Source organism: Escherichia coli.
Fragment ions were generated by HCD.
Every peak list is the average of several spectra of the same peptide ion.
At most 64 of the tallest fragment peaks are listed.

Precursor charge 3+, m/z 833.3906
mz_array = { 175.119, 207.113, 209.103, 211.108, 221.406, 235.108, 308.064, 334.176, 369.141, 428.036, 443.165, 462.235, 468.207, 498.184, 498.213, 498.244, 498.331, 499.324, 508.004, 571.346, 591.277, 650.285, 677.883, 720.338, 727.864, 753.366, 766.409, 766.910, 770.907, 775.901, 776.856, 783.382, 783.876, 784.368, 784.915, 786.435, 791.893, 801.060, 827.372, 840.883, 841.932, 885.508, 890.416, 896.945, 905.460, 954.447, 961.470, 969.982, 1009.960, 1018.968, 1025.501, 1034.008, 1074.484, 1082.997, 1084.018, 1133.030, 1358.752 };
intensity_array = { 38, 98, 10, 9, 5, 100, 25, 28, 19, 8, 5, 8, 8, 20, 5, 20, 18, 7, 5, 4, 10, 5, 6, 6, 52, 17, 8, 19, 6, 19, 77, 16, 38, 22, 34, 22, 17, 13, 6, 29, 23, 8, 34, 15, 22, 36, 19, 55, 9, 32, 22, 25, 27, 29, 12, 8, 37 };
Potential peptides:
  SFVQEQVQPGVDNTWRES[Phospho]RR (confidence 80%)
  SFVQEQVQPGVDNT[Phospho]WRESRR (confidence 20%)
Localization is not certain.
Organism: Escherichia coli
Annotation (first sequence):
mz,ion
175.119,y1
650.285,y9^2+
776.856,y12^2+
840.883,y13^2+
890.416,y14^2+
954.447,y15^2+
1018.968,y16^2+
1082.997,y17^2+
235.108,b2
334.176,b3
462.235,b4
591.277,b5
727.864,y12-H3PO4^2+
791.893,y13-H3PO4^2+
905.460,y15-H3PO4^2+
969.982,y16-H3PO4^2+
1009.960,y16-H2O^2+
1034.008,y17-H3PO4^2+
1074.484,y17-NH3^2+
1025.501,b9-H2O
207.113,a2